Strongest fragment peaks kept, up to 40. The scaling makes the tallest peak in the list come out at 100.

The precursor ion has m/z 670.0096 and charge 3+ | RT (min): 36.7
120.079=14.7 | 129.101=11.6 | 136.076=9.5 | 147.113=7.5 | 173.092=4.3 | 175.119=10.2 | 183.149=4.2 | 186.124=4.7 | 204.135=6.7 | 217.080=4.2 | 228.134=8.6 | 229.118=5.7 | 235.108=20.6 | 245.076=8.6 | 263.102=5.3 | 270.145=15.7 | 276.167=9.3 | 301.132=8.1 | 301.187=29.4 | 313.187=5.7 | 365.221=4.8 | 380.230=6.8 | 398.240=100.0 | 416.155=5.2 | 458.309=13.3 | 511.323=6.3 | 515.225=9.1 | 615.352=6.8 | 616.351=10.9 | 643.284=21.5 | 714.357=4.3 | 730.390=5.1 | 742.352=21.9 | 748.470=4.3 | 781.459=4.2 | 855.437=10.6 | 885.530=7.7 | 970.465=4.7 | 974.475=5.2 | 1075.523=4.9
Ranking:
1. HYDVQVIDEQGNVLPPGK | very strong, 99%
PTMs: none
Cleavages seen: 13 of 17
Taxon: Mus musculus
Cleavage: one end was not made by the enzyme
Order not shown by the fragments: H1-Y2, E9-Q10, G11-V13
Marked peaks:
ion	m/z
y1	147.113
y2	204.135
y3	301.187
y4	398.240
y5	511.323
y8	781.459
b2	301.132
b3	416.155
b4	515.225
b5	643.284
b6	742.352
b7	855.437
b8	970.465
y1-H2O	129.101
y2-H2O	186.124
y4-H2O	380.230
a6	714.357
internal DE-CO	217.080
internal VQ	228.134
internal ID	229.118
internal DE	245.076
internal LPPG	365.221
Imm-Y	136.076

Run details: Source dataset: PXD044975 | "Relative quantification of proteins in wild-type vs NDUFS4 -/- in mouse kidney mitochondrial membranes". In terms of species, the sample is from Mus musculus. Peptides were produced with trypsin as the protease. Which instrument and fragmentation? Q Exactive HF and HCD.